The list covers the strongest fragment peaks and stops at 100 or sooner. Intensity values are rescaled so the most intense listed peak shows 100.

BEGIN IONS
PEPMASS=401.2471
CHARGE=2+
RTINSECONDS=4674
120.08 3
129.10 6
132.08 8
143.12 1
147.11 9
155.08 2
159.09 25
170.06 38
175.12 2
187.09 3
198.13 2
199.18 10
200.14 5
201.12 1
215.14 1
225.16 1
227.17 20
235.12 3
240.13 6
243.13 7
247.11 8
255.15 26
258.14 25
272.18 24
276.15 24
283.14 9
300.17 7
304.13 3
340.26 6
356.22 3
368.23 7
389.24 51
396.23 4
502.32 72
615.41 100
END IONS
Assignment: WLLLGTV [98%]
Chemical formula: C40H64N8O9; Theoretical neutral mass: 800.4796 Da; Error: +0.0 ppm; Cleavages seen: 4 of 6; Neutral mass: 800.480 Da; Cleavage: one end was not made by the enzyme
Fragment ions: 159.09 is imm W | 199.18 is int LL-28 | 201.12 is y_2-18 | 227.17 is int LL | 258.14 is y_3-18 | 272.18 is a_2 | 276.15 is y_3 | 300.17 is b_2 | 340.26 is int LLL | 389.24 is y_4 | 502.32 is y_5 | 615.41 is y_6

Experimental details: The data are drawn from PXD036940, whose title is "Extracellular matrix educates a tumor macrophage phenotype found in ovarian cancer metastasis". The origin of the sample is Homo sapiens. Sample details: clinical group: ovarian cancer metastasis; extract: ECM enrichment, urea solubilization, trypsin digest. Proteolysis: trypsin. Run on Q Exactive.